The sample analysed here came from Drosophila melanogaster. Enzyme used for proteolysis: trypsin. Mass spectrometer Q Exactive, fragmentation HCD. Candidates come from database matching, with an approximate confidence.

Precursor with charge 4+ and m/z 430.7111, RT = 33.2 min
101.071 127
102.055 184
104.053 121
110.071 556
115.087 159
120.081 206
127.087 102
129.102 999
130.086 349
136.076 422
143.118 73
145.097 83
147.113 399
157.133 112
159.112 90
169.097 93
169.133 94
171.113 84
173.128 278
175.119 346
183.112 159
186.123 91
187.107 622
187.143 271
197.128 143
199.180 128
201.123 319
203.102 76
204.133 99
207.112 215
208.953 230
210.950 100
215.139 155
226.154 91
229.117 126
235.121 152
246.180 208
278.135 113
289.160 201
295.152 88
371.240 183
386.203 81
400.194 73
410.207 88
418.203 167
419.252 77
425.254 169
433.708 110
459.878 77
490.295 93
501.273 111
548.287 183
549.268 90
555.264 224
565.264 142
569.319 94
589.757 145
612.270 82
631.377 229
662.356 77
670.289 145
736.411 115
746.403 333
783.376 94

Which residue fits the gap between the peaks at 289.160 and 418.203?
The residue mass of glutamate (E) is 129.043, which matches the gap of 129.043.

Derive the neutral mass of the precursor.
1718.815 Da, from (m/z − 1.00728) × 4.

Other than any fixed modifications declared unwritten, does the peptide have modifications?
The answer is yes: oxidation on M8.

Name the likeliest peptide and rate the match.
DVKPHNVM(ox)IDHENR
ID confidence: firm, 99%

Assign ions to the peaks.
- 102.055: imm E
- 104.053: imm M
- 110.071: imm H
- 175.119: y1
- 187.107: a2
- 278.135: y4^2+
- 289.160: y2
- 400.194: y3-H2O
- 418.203: y3
- 459.878: y11^3+
- 555.264: y4
- 670.289: y5
- 783.376: y6